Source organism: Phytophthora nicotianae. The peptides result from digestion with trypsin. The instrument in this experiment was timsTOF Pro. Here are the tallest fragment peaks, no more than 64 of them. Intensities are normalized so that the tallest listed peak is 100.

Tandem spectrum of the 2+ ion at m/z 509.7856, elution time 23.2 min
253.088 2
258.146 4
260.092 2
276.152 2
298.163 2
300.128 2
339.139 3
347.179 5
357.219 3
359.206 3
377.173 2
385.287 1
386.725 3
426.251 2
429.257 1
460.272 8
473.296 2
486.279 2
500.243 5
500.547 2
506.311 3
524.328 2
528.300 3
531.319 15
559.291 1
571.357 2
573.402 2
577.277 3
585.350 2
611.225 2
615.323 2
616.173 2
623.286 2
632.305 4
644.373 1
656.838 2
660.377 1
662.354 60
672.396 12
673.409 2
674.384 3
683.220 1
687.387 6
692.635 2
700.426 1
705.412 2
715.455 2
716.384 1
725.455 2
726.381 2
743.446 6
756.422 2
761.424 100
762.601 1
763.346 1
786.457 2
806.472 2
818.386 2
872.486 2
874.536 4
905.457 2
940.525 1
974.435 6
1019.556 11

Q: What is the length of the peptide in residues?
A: A total of 10 residues.

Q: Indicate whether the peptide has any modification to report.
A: No modification to report.

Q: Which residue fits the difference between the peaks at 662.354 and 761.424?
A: A difference of 99.070 is observed; it matches valine (V), residue mass 99.068.

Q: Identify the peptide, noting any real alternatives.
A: SGIVMAIAEK, very high, 99%

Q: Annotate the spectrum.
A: 258.146 -> b3, 276.152 -> y2, 357.219 -> b4, 460.272 -> y4, 531.319 -> y5, 559.291 -> b6, 662.354 -> y6, 761.424 -> y7

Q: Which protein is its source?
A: Uncharacterized protein (L917_07672, W2LC37), residues 101 to 110; it is shared, with other genes numbering 2.

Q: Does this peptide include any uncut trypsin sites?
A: No missed sites.